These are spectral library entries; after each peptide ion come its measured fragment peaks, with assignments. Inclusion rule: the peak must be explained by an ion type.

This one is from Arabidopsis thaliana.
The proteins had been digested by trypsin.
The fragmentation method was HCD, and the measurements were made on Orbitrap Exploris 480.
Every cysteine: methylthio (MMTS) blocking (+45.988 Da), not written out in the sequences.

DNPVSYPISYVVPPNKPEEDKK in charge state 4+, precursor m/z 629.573
mz:591.3130, h:100, label:y10^2
mz:1181.6184, h:39, label:y10
mz:136.0760, h:39, label:Y immonium
mz:230.0778, h:20, label:b2
mz:251.1035, h:18, label:int(SY)
mz:658.2840, h:18, label:b6-H2O
mz:350.1718, h:17, label:int(VSY)
mz:129.1025, h:16, label:y1-H2O
mz:275.2081, h:16, label:y2
mz:169.1340, h:15, label:int(PV-CO)
mz:640.8472, h:14, label:y11^2
mz:1084.5687, h:14, label:y9
mz:542.7870, h:13, label:y9^2
mz:745.3768, h:12, label:y6
mz:815.4290, h:12, label:y14^2
mz:223.1082, h:11, label:int(SY-CO)
mz:147.1132, h:11, label:y1
mz:394.5448, h:8, label:y10^3
mz:582.3073, h:8, label:y10-H2O^2
mz:197.1287, h:7, label:int(PV)
mz:437.2520, h:7, label:int(PPNK)
mz:130.0866, h:7, label:y1-NH3
mz:183.1491, h:7, label:int(PI-CO)
mz:263.1394, h:6, label:int(YV)
mz:495.2197, h:6, label:b5-H2O
mz:426.1977, h:6, label:b4
mz:213.0511, h:6, label:b2-NH3
mz:676.2952, h:5, label:b6
mz:771.9144, h:5, label:y13^2
mz:327.1310, h:5, label:b3
mz:284.1619, h:5, label:int(PVS)
mz:235.1450, h:5, label:int(YV-CO)
mz:212.0674, h:5, label:b2-H2O
mz:560.3115, h:5, label:int(PISYV)
mz:202.0829, h:4, label:a2
mz:211.1446, h:4, label:int(PI)
Conf.: high, 99%

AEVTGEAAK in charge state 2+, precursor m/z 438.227
mz:173.0926, h:100, label:a2
mz:201.0876, h:93, label:b2
mz:675.3688, h:83, label:y7
mz:576.3002, h:76, label:y6
mz:475.2524, h:35, label:y5
mz:289.1878, h:20, label:y3
mz:218.1506, h:17, label:y2
mz:201.1240, h:13, label:y2-NH3
mz:147.1132, h:11, label:y1
mz:359.1575, h:10, label:int(TGEA)
mz:288.1198, h:9, label:int(TGE)
mz:258.1094, h:8, label:int(GEA)
mz:129.1026, h:8, label:y1-H2O
mz:786.4014, h:6, label:y8-H2O
mz:804.4111, h:6, label:y8
mz:657.3607, h:5, label:y7-H2O
mz:418.2315, h:4, label:y4
mz:288.6540, h:4, label:y6^2
mz:558.2912, h:4, label:y6-H2O
mz:159.0771, h:3, label:int(TG)
mz:300.1569, h:3, label:b3
mz:130.0866, h:3, label:y1-NH3
mz:458.2269, h:3, label:b5
mz:329.1478, h:3, label:int(GEAA)
mz:387.1888, h:3, label:int(EVTG)
mz:187.0719, h:3, label:int(GE)
mz:211.1083, h:2, label:int(EV-H2O)
mz:401.2036, h:2, label:b4
mz:400.2223, h:2, label:y4-H2O
mz:200.1403, h:2, label:y2-H2O
mz:430.2296, h:2, label:a5
mz:440.2139, h:1, label:b5-H2O
mz:338.1887, h:1, label:y7^2
mz:272.1618, h:1, label:a3
mz:229.1194, h:1, label:int(EV)
Conf.: high, 99%

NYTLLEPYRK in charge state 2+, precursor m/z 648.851
mz:1019.5911, h:100, label:y8
mz:250.1194, h:94, label:a2
mz:805.4588, h:87, label:y6
mz:563.3317, h:80, label:y4
mz:918.5430, h:65, label:y7
mz:692.3746, h:54, label:y5
mz:278.1143, h:52, label:b2
mz:361.1516, h:46, label:b3-H2O
mz:136.0761, h:35, label:Y immonium
mz:379.1624, h:24, label:b3
mz:474.2358, h:17, label:b4-H2O
mz:187.1448, h:10, label:int(TL-CO)
mz:215.1400, h:10, label:int(TL)
mz:261.0880, h:9, label:b2-NH3
mz:546.3090, h:9, label:y4-NH3
mz:674.3636, h:8, label:y5-H2O
mz:362.1323, h:6, label:b3-NH3
mz:510.2977, h:6, label:y8^2
mz:1002.5695, h:5, label:y8-NH3
mz:591.8313, h:5, label:y9^2
mz:265.1194, h:4, label:int(YT)
mz:197.1286, h:4, label:int(TL-H2O)
mz:501.2954, h:4, label:y8-H2O^2
mz:129.1029, h:4, label:y1-H2O
mz:147.1134, h:4, label:y1
mz:492.2463, h:4, label:b4
mz:243.1356, h:4, label:int(LE)
mz:1001.5775, h:4, label:y8-H2O
mz:639.8471, h:4, label:p-H2O^2
mz:417.2258, h:3, label:int(PYR)
mz:403.2325, h:3, label:y6^2
mz:901.5190, h:3, label:y7-NH3
mz:328.2242, h:3, label:int(TLL)
mz:237.1243, h:3, label:int(YT-CO)
mz:788.4362, h:3, label:y6-NH3
mz:459.7755, h:3, label:y7^2
mz:605.3296, h:3, label:b5
Conf.: high, 99%